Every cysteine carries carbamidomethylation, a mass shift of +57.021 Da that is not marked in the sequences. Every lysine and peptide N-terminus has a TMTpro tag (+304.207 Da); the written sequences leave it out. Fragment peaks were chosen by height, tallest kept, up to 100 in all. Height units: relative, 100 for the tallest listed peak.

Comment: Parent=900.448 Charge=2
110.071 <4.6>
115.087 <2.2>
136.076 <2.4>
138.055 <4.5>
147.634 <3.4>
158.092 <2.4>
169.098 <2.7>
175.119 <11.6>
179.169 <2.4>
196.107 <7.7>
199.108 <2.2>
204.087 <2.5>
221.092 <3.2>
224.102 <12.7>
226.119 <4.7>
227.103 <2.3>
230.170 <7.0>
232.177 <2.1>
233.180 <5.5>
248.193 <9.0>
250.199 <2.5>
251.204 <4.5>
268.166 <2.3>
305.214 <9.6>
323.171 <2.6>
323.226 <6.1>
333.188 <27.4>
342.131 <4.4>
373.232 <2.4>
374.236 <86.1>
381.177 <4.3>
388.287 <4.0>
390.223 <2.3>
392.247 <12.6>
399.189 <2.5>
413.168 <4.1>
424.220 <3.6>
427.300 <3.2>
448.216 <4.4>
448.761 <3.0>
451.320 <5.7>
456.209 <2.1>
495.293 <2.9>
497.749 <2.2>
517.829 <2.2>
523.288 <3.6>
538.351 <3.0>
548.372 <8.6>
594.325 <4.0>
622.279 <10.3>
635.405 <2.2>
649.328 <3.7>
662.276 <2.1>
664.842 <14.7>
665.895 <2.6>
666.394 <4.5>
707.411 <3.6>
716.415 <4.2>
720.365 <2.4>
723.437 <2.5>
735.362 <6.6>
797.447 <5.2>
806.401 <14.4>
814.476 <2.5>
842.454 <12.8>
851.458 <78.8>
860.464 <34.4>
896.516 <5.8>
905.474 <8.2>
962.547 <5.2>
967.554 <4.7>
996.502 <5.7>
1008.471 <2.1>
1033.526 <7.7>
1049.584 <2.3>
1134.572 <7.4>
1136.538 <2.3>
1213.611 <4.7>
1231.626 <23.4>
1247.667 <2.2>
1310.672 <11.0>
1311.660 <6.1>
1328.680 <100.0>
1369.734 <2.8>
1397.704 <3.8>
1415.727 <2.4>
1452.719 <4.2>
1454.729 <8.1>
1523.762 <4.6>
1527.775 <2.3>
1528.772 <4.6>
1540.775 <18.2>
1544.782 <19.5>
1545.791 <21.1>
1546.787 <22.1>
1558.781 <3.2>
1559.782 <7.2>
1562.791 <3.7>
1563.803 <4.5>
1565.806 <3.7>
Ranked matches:
1. S(ph)PPTQVAISSDSAR 0.99
PTMs: phosphorylation on S1; Monoisotopic mass: 1798.8787 Da; Share of listed intensity explained: 44%; Cleavages seen: 11 of 13; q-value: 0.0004; Source protein: Coiled-coil domain-containing protein 9B (CCDC9B, Q6ZUT6); Location: 201-214; Taxon: Homo sapiens; Observed mass: 1798.881 Da; Residues whose order the peaks leave open: S12-A13
Peak annotations:
175.119	y1
333.188	y3
448.216	y4
622.279	y6
735.362	y7
806.401	y8
905.474	y9
1033.526	y10
1134.572	y11
1231.626	y12
1328.680	y13
664.842	y13²⁺
158.092	y1-NH3
1213.611	y12-H2O
1310.672	y13-H2O
1311.660	y13-NH3
797.447	b5-H3PO4
896.516	b6-H3PO4
967.554	b7-H3PO4
1369.734	b11-H3PO4
851.458	parent-H3PO4²⁺
199.108	internal PT
424.220	internal PPTQ
523.288	internal PPTQV
594.325	internal PPTQVA
305.214	tag ion

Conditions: This sample is of Homo sapiens origin. Conditions of this sample: strain: HEC-50B; material: cells; time: 12 days culture; extract: phosphopeptides (Fe-NTA enrichment); mixed conditions: wild type and MAPK14 knockout, 2D monolayer and 3D spheroid; fraction: 2. Digestion was done with trypsin. Fragment spectra were generated by HCD and measured on Orbitrap Exploris 480.